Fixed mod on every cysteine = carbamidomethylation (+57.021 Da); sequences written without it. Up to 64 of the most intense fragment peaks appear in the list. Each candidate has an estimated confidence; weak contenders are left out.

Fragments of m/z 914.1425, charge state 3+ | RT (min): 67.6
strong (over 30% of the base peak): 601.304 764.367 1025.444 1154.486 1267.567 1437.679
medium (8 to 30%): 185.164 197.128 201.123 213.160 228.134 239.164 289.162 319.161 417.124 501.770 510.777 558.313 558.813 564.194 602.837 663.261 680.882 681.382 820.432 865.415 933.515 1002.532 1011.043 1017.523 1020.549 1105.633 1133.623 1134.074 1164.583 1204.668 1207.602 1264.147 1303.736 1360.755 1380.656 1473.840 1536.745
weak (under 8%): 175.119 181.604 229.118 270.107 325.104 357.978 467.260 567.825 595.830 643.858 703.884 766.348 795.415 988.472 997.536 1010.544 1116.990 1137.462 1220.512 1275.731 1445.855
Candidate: YLRSTGAALSIAVGLLECTYPNTGGR
Estimated probability: 99%
Modifications: only the fixed ones
Molecular formula: C119H194N34O38S
Calculated monoisotopic mass: 2739.4014 Da
Mass error: +1.6 ppm
Share of listed intensity explained: 69%
Bond coverage: 15 of 25
Protein's organism: Drosophila melanogaster
Residues the ladder does not order: Y1-A8, P21-T23
Peak assignments: 175.119 y1, 201.123 int(LS), 228.134 int(AVG), 289.162 y3, 467.260 b9²⁺, 501.770 b10-H2O²⁺, 510.777 b10²⁺, 558.313 b11-H2O²⁺, 558.813 b11-H2O²⁺ iso1, 601.304 y6, 602.837 b12²⁺, 643.858 b13-NH3²⁺, 680.882 b14²⁺, 681.382 b14²⁺ iso1, 764.367 y7, 820.432 b8, 865.415 y8, 933.515 b9, 1002.532 b10-H2O, 1020.549 b10, 1025.444 y9, 1105.633 a11, 1133.623 b11, 1137.462 y10-NH3, 1154.486 y10, 1204.668 b12, 1267.567 y11, 1303.736 b13, 1360.755 b14, 1380.656 y12, 1437.679 y13, 1445.855 a15, 1473.840 b15, 1536.745 y14

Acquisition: Species: Drosophila melanogaster. Sample conditions: material: ovary; extract: streptavidin-enriched biotinylated peptides. The digesting enzyme was trypsin. Fragment spectra were generated by HCD and measured on Orbitrap Eclipse.